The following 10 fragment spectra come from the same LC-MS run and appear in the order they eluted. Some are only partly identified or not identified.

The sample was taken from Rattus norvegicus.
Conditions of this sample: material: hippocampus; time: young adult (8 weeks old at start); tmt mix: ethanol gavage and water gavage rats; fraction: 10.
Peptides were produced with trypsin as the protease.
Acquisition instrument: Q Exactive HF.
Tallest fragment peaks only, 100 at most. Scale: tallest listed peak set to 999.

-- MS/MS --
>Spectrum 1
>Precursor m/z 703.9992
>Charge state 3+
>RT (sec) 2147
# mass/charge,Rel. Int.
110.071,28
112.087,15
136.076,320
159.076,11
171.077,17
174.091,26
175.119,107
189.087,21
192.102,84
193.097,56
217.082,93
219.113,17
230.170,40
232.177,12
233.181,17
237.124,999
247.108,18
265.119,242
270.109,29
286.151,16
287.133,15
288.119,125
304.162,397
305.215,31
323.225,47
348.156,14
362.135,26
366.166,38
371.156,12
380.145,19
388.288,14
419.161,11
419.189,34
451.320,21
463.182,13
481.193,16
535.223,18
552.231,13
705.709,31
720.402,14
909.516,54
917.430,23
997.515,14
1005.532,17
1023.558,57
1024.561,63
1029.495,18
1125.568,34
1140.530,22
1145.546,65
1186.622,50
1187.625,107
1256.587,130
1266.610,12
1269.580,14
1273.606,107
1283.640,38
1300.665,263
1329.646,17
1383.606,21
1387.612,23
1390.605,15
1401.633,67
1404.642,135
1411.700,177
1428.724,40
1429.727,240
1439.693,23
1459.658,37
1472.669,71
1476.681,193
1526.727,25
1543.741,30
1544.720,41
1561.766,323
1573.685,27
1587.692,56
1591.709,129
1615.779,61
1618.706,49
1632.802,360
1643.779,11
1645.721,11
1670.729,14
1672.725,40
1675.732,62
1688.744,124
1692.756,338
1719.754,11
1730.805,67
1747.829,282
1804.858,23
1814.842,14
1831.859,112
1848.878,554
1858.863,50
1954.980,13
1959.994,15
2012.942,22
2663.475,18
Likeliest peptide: TYTDAMQNYNGK[+304.2071]DER, probability 90%
Organism: Rattus norvegicus
Fragment ions: 237.124 [a2], 304.162 [y2], 136.076 [imm. Y], 265.119 [b2], 288.119 [internal TDA], 175.119 [y1], 366.166 [b3], 419.189 [y3], 305.215 [intact tag], 270.109 [internal TDA-H2O], 362.135 [internal YTD-H2O], 380.145 [internal YTD], 247.108 [b2-H2O], 1005.532 [y6-NH3], 286.151 [y2-H2O], 481.193 [b4], 287.133 [y2-NH3], 112.087 [imm. R-NH3], 348.156 [b3-H2O], 463.182 [b4-H2O], 552.231 [b5], 419.161 [internal TDAM]

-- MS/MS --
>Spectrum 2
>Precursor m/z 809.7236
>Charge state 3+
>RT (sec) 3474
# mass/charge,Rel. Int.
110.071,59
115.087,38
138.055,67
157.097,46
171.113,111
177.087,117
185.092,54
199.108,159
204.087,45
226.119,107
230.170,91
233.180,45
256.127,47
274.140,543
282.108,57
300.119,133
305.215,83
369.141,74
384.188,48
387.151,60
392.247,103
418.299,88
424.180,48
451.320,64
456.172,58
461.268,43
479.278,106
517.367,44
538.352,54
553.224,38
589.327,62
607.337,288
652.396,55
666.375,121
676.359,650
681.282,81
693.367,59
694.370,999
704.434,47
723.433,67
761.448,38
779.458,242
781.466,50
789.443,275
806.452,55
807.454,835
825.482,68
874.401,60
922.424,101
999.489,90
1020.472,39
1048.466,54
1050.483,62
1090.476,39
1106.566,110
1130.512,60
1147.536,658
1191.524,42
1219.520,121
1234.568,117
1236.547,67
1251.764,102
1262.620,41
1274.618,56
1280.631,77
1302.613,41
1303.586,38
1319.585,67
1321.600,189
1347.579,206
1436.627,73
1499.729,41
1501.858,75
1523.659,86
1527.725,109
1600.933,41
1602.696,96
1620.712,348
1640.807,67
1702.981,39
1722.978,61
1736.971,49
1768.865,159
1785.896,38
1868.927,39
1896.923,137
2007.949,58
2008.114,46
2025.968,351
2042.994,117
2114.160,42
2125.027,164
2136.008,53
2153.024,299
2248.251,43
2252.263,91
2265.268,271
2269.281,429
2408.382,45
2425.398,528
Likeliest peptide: [+304.2071]-SSQSLPSDSSPQLQQEQPTG and a sodium ion in place of a proton (+21.982 Da), position not fixed by the fragments, probability 90%
Organism: Rattus norvegicus
Fragment ions: 694.370 [b4], 807.454 [b5], 1147.536 [y10], 676.359 [b4-H2O], 274.140 [y3], 2025.968 [b16], 1620.712 [y15], 607.337 [b3], 789.443 [b5-H2O], 779.458 [a5], 1321.600 [y12], 199.108 [internal PT], 300.119 [internal PSD], 666.375 [a4], 1234.568 [y11], 177.087 [y2], 171.113 [internal PT-CO], 1106.566 [b8], 226.119 [internal PQ], 479.278 [b2], 392.247 [b1], 922.424 [y8], 1602.696 [y15-H2O], 1523.659 [y14], 305.215 [intact tag], 681.282 [y6], 1280.631 [b10], 1436.627 [y13], 589.327 [b3-H2O], 1050.483 [y9], 387.151 [internal PSDS], 1130.512 [y10-NH3], 2007.949 [b16-H2O], 282.108 [internal PSD-H2O], 185.092 [internal PS], 2136.008 [b17-H2O], 384.188 [y4-H2O], 256.127 [y3-H2O], 157.097 [internal PS-CO], 461.268 [b2-H2O], 1262.620 [b10-H2O], 1303.586 [y12-H2O], 553.224 [y5]

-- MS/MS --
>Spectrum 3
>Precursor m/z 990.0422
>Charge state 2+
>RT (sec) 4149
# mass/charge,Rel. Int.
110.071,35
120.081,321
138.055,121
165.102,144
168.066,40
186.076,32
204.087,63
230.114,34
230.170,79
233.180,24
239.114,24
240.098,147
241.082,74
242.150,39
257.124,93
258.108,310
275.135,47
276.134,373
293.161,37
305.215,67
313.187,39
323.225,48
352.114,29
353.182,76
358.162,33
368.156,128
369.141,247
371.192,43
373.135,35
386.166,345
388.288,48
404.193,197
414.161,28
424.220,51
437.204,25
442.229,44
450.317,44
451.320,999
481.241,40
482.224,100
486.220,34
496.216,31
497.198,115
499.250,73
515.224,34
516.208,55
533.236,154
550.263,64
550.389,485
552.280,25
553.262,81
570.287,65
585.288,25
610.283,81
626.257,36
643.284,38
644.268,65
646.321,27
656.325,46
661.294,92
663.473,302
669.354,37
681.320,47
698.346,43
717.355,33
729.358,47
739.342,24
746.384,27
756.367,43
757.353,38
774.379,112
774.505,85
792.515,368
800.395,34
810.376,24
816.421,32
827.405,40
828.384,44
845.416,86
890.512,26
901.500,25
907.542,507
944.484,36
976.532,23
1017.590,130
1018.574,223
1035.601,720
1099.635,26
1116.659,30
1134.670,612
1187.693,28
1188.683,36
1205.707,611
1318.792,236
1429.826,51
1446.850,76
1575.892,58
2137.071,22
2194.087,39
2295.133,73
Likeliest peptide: FQQEQLAVQDELVK[+304.2071], probability 99%
Organism: Rattus norvegicus
Fragment ions: 451.320 [y1], 1035.601 [y6], 1134.670 [y7], 1205.707 [y8], 907.542 [y5], 550.389 [y2], 276.134 [b2], 792.515 [y4], 386.166 [internal QQE], 120.081 [imm. F], 258.108 [internal QE], 663.473 [y3], 1318.792 [y9], 1018.574 [y6-NH3], 404.193 [b3], 533.236 [b4], 240.098 [internal QE-H2O], 1017.590 [y6-H2O], 368.156 [internal QQE-H2O], 774.379 [b6], 257.124 [internal QQ], 661.294 [b5], 845.416 [b7], 774.505 [y4-H2O], 353.182 [internal EQL-H2O], 1446.850 [y10], 499.250 [internal QEQL], 305.215 [intact tag], 644.268 [b5-NH3], 1575.892 [y11], 516.208 [b4-NH3], 1429.826 [y10-NH3], 828.384 [b7-NH3], 442.229 [internal EQLA], 371.192 [internal EQL], 756.367 [b6-H2O], 827.405 [b7-H2O], 313.187 [internal QLA], 242.150 [internal QL], 757.353 [b6-NH3], 643.284 [b5-H2O], 1188.683 [y8-NH3], 944.484 [b8], 373.135 [internal QDE], 230.114 [internal QE-CO], 515.224 [b4-H2O], 486.220 [internal QDEL], 358.162 [internal DEL], 1116.659 [y7-H2O], 1187.693 [y8-H2O], 746.384 [a6], 890.512 [y5-NH3]

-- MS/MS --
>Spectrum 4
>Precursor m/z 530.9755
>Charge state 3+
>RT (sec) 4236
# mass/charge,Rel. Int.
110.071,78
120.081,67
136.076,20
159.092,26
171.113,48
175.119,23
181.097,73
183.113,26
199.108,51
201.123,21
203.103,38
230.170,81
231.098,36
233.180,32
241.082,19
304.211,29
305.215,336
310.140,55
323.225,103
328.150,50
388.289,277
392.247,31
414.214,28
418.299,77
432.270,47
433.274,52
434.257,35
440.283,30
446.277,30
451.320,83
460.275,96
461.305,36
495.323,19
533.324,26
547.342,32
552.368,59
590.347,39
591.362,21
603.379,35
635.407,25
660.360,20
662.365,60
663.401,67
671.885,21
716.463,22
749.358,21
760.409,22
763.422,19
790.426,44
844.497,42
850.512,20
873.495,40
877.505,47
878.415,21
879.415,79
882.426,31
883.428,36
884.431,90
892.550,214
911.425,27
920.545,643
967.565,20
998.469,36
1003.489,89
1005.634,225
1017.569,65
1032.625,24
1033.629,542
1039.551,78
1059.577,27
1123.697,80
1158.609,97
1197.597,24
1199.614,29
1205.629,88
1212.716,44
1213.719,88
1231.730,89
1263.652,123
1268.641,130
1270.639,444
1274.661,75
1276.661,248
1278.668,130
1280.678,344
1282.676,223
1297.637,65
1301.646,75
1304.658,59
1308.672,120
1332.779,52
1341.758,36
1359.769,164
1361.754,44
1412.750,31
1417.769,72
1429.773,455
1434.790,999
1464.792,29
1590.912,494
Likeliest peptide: [+304.2071]-QVALWDTK[+304.2071], carrying a sodium ion in place of a proton (+21.982 Da) at an undetermined site, probability 40%
Fragment ions: 1590.912 [p], 305.215 [intact tag], 451.320 [y1], 1039.551 [b6], 552.368 [y2], 433.274 [b1], 603.379 [b3], 1059.577 [y6], 159.092 [imm. W], 716.463 [b4]

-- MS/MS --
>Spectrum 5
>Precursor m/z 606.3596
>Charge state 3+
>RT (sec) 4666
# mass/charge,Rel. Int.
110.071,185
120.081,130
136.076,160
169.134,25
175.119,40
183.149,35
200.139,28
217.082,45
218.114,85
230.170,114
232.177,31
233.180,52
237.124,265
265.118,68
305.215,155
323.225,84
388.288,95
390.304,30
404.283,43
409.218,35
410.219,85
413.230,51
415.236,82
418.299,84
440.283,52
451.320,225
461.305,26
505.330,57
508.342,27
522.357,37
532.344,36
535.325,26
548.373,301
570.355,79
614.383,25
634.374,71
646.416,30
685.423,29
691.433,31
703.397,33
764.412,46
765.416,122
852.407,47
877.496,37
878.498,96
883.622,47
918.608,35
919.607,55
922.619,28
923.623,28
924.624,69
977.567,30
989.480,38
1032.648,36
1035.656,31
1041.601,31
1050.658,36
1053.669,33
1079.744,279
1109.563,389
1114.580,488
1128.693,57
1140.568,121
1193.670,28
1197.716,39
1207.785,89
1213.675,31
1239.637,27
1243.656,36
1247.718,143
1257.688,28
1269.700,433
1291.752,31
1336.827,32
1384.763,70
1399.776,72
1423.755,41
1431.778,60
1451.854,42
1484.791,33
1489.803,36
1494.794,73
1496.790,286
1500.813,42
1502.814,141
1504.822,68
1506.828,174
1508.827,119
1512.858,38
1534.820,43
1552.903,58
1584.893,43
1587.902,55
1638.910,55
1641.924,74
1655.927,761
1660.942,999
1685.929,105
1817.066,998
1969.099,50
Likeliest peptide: [+304.2071]-LSVSVTQLDPK[+304.2071] and a sodium ion in place of a proton (+21.982 Da), position not fixed by the fragments, probability 30%
Fragment ions: 1817.066 [p], 1269.700 [b9], 548.373 [y2], 451.320 [y1], 305.215 [intact tag], 418.299 [b1], 1399.776 [y10], 505.330 [b2], 1213.675 [y8], 691.433 [b4], 390.304 [a1]

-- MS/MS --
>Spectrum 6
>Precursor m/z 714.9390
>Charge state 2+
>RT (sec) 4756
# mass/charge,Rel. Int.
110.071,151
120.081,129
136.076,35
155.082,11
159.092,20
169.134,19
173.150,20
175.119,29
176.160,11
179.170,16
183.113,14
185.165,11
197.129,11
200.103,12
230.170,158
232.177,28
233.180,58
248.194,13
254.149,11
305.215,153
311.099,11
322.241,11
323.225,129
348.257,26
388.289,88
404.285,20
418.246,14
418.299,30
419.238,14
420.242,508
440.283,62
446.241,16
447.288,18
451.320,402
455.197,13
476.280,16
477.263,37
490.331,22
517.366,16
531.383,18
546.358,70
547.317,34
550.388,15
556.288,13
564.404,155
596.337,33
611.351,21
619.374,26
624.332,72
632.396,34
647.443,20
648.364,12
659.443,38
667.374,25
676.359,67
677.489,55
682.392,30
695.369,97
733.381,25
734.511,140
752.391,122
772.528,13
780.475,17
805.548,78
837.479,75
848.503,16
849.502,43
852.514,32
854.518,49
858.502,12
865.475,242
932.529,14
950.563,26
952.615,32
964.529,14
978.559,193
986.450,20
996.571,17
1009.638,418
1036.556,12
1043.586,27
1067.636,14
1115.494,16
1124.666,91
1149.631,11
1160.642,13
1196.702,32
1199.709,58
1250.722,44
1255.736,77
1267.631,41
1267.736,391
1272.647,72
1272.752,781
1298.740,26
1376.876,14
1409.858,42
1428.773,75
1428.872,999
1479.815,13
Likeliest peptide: [+304.2071]-N[+0.9840]GFAGLIK[+304.2071], probability 99%
Organism: Rattus norvegicus
Fragment ions: 1428.872 [p], 420.242 [b1], 1009.638 [y7], 451.320 [y1], 865.475 [b6], 978.559 [b7], 564.404 [y2], 305.215 [intact tag], 734.511 [y4], 120.081 [imm. F], 752.391 [b5], 695.369 [b4], 805.548 [y5], 837.479 [a6], 624.332 [b3], 677.489 [y3], 477.263 [b2], 596.337 [a3], 952.615 [y6], 950.563 [a7], 667.374 [a4]

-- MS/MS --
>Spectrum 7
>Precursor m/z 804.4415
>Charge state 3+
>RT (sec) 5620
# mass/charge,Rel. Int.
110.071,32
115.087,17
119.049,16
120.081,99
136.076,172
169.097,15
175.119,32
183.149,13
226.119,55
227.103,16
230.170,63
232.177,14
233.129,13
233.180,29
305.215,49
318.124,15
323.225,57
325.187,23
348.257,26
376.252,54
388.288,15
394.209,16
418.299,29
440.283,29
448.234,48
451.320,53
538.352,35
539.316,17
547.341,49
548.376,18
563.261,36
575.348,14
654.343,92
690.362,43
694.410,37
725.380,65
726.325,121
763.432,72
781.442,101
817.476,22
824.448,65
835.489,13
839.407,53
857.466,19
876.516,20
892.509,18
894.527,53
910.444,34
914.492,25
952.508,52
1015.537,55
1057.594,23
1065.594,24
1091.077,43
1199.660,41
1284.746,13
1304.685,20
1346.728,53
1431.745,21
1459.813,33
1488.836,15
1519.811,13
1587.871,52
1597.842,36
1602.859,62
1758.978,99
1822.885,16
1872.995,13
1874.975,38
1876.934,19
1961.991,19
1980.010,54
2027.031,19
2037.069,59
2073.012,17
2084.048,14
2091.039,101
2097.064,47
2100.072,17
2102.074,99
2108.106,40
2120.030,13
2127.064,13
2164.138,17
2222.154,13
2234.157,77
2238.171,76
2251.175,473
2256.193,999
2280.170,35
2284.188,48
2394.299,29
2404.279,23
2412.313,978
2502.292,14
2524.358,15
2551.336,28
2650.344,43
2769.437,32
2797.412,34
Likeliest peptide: [+304.2071]-AYDAVQLFALTGPAESK[+304.2071] + a sodium ion in place of a proton (+21.982 Da) (site open), probability 90%
Organism: Rattus norvegicus
Fragment ions: 136.076 [imm. Y], 120.081 [imm. F], 654.343 [b3], 824.448 [b5], 725.380 [b4], 1015.537 [y7], 376.252 [b1], 451.320 [y1], 1346.728 [y10], 1587.871 [y12], 952.508 [b6], 305.215 [intact tag], 1199.660 [y9], 538.352 [y2], 1459.813 [y11], 348.257 [a1], 914.492 [y6], 1065.594 [b7], 857.466 [y5], 539.316 [b2], 1872.995 [y15]

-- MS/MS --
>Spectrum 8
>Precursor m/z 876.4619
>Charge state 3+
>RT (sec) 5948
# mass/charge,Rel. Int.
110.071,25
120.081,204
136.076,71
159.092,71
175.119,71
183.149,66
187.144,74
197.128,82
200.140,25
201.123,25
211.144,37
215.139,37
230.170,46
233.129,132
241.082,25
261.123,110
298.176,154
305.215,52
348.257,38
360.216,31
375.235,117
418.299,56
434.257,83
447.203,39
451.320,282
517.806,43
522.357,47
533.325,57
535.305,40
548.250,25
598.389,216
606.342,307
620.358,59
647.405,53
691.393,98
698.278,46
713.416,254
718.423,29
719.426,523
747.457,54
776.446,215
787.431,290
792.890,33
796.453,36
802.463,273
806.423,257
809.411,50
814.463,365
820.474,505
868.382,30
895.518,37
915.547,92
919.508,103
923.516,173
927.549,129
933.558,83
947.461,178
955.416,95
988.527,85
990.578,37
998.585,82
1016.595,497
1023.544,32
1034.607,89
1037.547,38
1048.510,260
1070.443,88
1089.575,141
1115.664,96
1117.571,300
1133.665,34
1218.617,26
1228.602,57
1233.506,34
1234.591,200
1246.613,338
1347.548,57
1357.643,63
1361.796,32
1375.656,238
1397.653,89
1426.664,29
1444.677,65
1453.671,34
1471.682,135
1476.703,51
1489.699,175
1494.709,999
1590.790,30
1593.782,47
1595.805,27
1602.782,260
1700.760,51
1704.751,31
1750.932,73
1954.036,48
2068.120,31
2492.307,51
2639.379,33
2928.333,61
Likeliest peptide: [+304.2071]-ETALTLTVPC[+57.0215]WTC[+57.0215]PSLDSLR with an M+3 precursor, probability 90%
Organism: Rattus norvegicus
Fragment ions: 719.426 [b4], 820.474 [b5], 1016.595 [b7-H2O], 606.342 [b3], 787.431 [y7], 802.463 [b5-H2O], 1048.510 [y9], 1234.591 [y10], 947.461 [y8], 298.176 [internal TVP], 375.235 [y3], 1115.664 [b8-H2O], 915.547 [b6-H2O], 1034.607 [b7], 933.558 [b6], 434.257 [b1], 159.092 [imm. W], 175.119 [y1], 305.215 [intact tag], 535.305 [b2], 1133.665 [b8]

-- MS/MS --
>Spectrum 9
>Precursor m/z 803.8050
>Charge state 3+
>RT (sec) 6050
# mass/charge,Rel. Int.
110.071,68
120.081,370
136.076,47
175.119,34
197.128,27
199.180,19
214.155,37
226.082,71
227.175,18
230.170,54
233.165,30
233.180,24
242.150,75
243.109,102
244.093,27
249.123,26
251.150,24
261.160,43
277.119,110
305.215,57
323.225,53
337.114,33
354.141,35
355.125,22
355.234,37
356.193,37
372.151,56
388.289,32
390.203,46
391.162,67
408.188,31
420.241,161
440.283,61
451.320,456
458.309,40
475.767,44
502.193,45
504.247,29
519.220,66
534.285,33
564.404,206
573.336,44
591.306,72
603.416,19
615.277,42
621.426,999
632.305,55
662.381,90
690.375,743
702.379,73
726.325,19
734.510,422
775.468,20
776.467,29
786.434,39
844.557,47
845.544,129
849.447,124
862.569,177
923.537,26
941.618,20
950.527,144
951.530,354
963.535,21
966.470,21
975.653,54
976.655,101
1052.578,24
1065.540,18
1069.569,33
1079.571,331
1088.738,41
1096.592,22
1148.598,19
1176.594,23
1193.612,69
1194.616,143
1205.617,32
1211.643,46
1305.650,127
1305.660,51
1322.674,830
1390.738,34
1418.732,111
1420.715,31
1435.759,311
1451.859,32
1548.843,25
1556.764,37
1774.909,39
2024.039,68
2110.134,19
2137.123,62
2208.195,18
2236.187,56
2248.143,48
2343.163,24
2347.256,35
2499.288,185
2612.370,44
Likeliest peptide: [+304.2071]-N[+0.9840]NGVLFENQLLQIGLK[+304.2071], probability 85%; alternatively [+304.2071]-NN[+0.9840]GVLFENQLLQIGLK[+304.2071], probability 15%
The site of the modification is ambiguous.
Organism: Rattus norvegicus
Fragment ions (first sequence): 621.426 [y3], 690.375 [b4], 451.320 [y1], 734.510 [y4], 120.081 [imm. F], 1079.571 [b7], 564.404 [y2], 862.569 [y5], 420.241 [b1], 950.527 [b6], 845.544 [y5-NH3], 277.119 [internal FE], 243.109 [internal NQ], 662.381 [a4], 242.150 [internal QL], 591.306 [b3], 226.082 [internal EN-H2O], 1193.612 [b8], 391.162 [internal FEN], 519.220 [internal FENQ], 305.215 [intact tag], 372.151 [internal ENQ], 975.653 [y6], 390.203 [internal LFE], 261.160 [internal LF], 1088.738 [y7], 786.434 [b5-NH3], 214.155 [internal QL-CO], 355.234 [internal QLL], 356.193 [internal NQL], 354.141 [internal ENQ-H2O], 534.285 [b2], 233.165 [internal LF-CO], 504.247 [internal LFEN], 244.093 [internal EN], 249.123 [internal FE-CO], 1176.594 [b8-NH3], 603.416 [y3-H2O], 199.180 [internal LL-CO], 227.175 [internal LL]

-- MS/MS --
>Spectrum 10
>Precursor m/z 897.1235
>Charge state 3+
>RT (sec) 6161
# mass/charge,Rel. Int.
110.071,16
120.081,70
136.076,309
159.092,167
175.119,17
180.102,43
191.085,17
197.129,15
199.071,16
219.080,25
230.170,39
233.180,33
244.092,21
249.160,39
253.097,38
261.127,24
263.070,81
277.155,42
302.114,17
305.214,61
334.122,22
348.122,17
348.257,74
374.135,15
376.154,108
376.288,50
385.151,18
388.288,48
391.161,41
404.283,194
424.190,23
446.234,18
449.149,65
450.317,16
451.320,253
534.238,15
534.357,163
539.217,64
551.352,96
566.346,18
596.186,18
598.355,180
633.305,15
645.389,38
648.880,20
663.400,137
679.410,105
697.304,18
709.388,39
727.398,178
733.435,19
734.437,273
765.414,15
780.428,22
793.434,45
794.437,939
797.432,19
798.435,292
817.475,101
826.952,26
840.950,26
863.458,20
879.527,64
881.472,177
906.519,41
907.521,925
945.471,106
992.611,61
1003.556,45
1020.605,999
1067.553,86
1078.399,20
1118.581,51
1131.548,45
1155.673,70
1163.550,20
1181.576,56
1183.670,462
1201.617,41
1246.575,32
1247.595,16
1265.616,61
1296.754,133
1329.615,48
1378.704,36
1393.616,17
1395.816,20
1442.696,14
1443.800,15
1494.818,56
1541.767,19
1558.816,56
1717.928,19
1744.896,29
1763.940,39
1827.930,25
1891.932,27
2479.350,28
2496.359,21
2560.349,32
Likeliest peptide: [+304.2071]-VFQDLLYLMDWM[+31.9898]AEM[+15.9949]K[+304.2071], probability 85%
Organism: Rattus norvegicus
Fragment ions: 1020.605 [b6], 794.437 [b4], 907.521 [b5], 1183.670 [b7], 136.076 [imm. Y], 798.435 [y4], 734.437 [y4-CH4SO], 451.320 [y1], 404.283 [b1], 598.355 [y2], 727.398 [y3], 159.092 [imm. W], 534.357 [y2-CH4SO], 663.400 [y3-CH4SO], 1296.754 [b8], 679.410 [b3], 551.352 [b2], 120.081 [imm. F], 1155.673 [a7], 879.527 [a5], 305.214 [intact tag], 992.611 [a6], 376.288 [a1], 1329.615 [y8-CH4SO], 277.155 [internal LY], 391.161 [internal FQD], 249.160 [internal LY-CO], 709.388 [y3-H2O], 1891.932 [b12], 780.428 [y4-H2O], 244.092 [internal QD], 697.304 [y8(2+)], 596.186 [internal MDWM[+31.9898]], 348.122 [internal AEM[+15.9949]], 302.114 [internal DW], 1393.616 [y8], 1442.696 [y9-CH4SO]